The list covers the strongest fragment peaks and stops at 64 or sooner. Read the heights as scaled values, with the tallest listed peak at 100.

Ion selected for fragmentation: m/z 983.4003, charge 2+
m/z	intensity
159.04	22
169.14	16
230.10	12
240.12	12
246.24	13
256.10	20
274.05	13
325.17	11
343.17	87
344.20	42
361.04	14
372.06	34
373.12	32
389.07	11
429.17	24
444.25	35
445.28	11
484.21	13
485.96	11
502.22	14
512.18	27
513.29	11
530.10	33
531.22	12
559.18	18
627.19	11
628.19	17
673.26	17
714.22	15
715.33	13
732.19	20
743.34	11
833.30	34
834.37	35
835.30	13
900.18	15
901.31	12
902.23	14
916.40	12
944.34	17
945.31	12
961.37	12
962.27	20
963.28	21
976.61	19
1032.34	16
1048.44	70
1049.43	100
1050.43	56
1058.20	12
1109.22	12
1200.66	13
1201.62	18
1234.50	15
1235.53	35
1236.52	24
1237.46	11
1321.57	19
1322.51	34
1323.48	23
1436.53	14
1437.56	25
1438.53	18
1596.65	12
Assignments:
m/z 246.24: y2 +VK
m/z 343.17: y3 +P
m/z 444.25: y4 +T
m/z 559.18: y5 +D
m/z 673.26: y6 +N
m/z 833.30: y7 +C[Carbamidomethyl]
m/z 961.37: y8 +Q
m/z 1048.44: y9 +S
m/z 1234.50: y10 +W
m/z 1321.57: y11 +S
m/z 1436.53: y12 +D
m/z 372.06: b3 +C[Pyro-carbamidomethyl]EV
m/z 429.17: b4 +G
m/z 530.10: b5 +T
m/z 732.19: b7 +DS
m/z 325.17: y3-H2O
m/z 944.34: y8-NH3
m/z 512.18: b5-H2O
m/z 627.19: b6-H2O
m/z 714.22: b7-H2O
m/z 900.18: b8-H2O
m/z 502.22: a5
m/z 159.04: imm. W
m/z 445.28: y4+i
m/z 513.29: b5-H2O+i
m/z 531.22: b5+i
m/z 945.31: y8-NH3+i
Peptide: C[Pyro-carbamidomethyl]EVGTDSWSQC[Carbamidomethyl]NDTPVK (fair, 75%)

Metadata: The sample originates from Homo sapiens. Conditions of this sample: material: skeletal muscle biopsy; clinical group: healthy (no neuromuscular disorder); extract: whole tissue protein lysate, tryptic digest. Cleavage enzyme: trypsin. Acquired on Orbitrap Fusion Lumos with HCD. MS2 resolution: low (0.5 m/z tolerance).